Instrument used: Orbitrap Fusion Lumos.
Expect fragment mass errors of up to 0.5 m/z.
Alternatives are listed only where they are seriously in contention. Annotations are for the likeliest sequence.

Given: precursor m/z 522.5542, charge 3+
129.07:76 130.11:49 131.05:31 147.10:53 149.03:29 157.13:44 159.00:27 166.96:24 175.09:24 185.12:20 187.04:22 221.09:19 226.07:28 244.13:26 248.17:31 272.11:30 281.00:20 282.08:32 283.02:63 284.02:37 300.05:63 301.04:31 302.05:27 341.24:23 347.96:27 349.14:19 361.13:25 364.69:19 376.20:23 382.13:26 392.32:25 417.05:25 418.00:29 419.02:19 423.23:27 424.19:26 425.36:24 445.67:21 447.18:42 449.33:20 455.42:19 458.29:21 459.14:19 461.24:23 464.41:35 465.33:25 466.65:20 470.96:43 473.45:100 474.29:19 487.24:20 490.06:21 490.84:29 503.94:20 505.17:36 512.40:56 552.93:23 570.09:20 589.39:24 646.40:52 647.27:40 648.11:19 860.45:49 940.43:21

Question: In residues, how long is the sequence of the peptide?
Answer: Residue count: 14.

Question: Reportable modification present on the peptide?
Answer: Yes. Reportable: phosphorylation on T6.

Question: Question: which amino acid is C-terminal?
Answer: That is lysine (K).

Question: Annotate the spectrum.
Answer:
| m/z | ion |
|---|---|
| 147.10 | y1 +K |
| 248.17 | y2 +T |
| 361.13 | y3 +L |
| 282.08 | y7+++ |
| 940.43 | y8 +P |
| 470.96 | y8++ |
| 159.00 | b2 +AS |
| 129.07 | y1-H2O |
| 458.29 | y4-H2O |
| 512.40 | y9-H3PO4++ |
| 490.06 | parent-H3PO4+++ |

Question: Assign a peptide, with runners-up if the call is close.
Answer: ASNGDT[Phospho]PTHEDLTK, very likely

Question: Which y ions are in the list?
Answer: y1, y2, y3, y7 and y8.

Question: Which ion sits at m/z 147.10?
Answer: The signal at m/z 147.10 corresponds to y1, namely the last residue (K), charge 1+.

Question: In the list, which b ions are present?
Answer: b2.